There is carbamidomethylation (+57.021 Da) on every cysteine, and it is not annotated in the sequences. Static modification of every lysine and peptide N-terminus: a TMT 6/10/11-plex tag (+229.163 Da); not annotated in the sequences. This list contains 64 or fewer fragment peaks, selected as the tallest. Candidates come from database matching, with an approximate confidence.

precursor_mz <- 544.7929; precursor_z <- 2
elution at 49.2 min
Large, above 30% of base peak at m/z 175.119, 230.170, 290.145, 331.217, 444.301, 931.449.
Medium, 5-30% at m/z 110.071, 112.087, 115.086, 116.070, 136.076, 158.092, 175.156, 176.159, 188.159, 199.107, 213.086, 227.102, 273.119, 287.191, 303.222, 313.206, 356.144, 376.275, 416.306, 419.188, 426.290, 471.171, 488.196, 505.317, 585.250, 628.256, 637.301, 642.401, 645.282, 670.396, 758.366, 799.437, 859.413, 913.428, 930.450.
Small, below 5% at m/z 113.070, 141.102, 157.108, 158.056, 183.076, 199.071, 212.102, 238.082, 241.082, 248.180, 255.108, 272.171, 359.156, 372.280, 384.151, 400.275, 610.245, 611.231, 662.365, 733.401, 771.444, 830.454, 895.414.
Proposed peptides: {"TIPEEDR": "probable"}
Mods: only the fixed ones; Formula: C43[13C]4H78N11[15N]O17; Calculated monoisotopic mass: 1087.5712 Da; Precursor mass error: +0.0 ppm; Explained intensity: 66%; Protein: Importin-7 (IPO7, O95373); Residues: 82-88; Neutral mass: 1087.571 Da; Specificity: one end was not made by the enzyme
Assignments:
m/z 112.09: R-NH3 immonium
m/z 157.11: y1-H2O
m/z 158.09: y1-NH3
m/z 175.12: y1
m/z 199.11: int. PE-CO
m/z 227.10: int. PE
m/z 230.17: cleaved tag
m/z 273.12: y2-NH3
m/z 290.15: y2
m/z 303.22: a1
m/z 331.22: b1
m/z 356.14: int. PEE
m/z 416.31: a2
m/z 419.19: y3
m/z 426.29: b2-H2O
m/z 444.30: b2
m/z 471.17: int. PEED
m/z 628.26: y5-NH3
m/z 642.40: a4
m/z 645.28: y5
m/z 670.40: b4
m/z 758.37: y6
m/z 771.44: a5
m/z 799.44: b5

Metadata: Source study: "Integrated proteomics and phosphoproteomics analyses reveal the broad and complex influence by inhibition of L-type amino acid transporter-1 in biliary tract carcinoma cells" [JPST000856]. This sample is of Homo sapiens origin. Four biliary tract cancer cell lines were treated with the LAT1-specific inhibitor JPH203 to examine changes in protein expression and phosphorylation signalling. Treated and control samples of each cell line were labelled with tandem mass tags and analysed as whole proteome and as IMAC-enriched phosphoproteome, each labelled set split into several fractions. The sample: strain: KKU-213; material: biliary tract cancer cells; extract: whole proteome. enzyme=trypsin. The mass spectrometer used for acquisition was Q Exactive.